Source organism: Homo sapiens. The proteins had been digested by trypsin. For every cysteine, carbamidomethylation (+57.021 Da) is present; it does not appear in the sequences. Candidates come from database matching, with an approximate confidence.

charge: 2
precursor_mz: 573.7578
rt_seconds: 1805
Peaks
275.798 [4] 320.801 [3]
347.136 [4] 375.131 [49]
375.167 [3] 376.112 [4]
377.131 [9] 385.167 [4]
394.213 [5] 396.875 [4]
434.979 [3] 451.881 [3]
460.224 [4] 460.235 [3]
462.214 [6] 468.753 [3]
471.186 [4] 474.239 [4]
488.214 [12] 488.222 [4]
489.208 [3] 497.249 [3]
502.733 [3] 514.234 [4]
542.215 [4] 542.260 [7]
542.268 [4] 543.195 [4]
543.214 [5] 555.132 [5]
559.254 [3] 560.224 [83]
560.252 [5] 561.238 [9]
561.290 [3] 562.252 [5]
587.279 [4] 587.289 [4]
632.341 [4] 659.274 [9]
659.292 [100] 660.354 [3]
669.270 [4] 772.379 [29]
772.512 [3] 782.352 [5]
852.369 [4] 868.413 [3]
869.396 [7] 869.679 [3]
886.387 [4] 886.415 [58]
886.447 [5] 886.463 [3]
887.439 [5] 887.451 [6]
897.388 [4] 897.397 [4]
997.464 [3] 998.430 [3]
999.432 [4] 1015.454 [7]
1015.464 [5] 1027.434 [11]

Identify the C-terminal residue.
Arginine [R].

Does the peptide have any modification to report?
Yes: phosphorylation on Y7.

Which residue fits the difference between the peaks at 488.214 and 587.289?
The peaks are 99.075 apart, matching valine (V) with residue mass 99.068.

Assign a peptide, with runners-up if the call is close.
MENLVAY[Phospho]AR (prob. 0.99)

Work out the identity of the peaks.
347.14 a3+
375.13 b3+
460.22 a4+
471.19 b4-NH3+
488.21 b4+
542.22 y4-H2O+
543.20 y4-NH3+
560.22 y4+
587.29 b5+
659.29 y5+
772.38 y6+
869.40 y7-NH3+
886.42 y7+
997.46 y8-H2O+
998.43 y8-NH3+
1015.46 y8+

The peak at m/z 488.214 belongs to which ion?
m/z 488.214 is identified as b4+, representing the first 4 residues (MENL), charge 1+.

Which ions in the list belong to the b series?
b3, b4 and b5.

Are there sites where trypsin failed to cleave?
None were missed.

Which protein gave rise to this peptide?
Histone acetyltransferase p300 (EP300, Q09472), residues 605 to 613.